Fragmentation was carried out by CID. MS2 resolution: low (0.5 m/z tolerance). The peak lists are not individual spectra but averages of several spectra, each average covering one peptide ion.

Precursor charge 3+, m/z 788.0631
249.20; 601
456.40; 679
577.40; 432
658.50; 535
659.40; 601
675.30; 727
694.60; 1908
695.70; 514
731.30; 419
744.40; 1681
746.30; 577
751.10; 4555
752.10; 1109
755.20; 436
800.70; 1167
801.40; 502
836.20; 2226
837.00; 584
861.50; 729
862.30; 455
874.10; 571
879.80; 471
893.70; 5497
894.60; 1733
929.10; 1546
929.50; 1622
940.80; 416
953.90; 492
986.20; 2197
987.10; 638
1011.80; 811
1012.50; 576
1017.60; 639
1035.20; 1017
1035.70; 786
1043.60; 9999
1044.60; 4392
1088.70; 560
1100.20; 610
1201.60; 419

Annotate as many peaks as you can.
456.40 (y4), 694.60 (y12^2), 751.10 (y13^2 +L), 800.70 (y14^2 +V), 836.20 (y15^2 +A), 893.70 (y16^2 +D), 929.10 (y17^2 +A), 986.20 (y18^2 +N), 1043.60 (y19^2 +D), 577.40 (b5), 953.90 (b17^2), 675.30 (b6-17), 746.30 (b7-17), 249.20 (a2)

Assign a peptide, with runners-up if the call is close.
YLDNADAVLAM(ox)YHDQGLPVLK
Certainty: 99%

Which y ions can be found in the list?
y4, y12, y13, y14, y15, y16, y17, y18 and y19.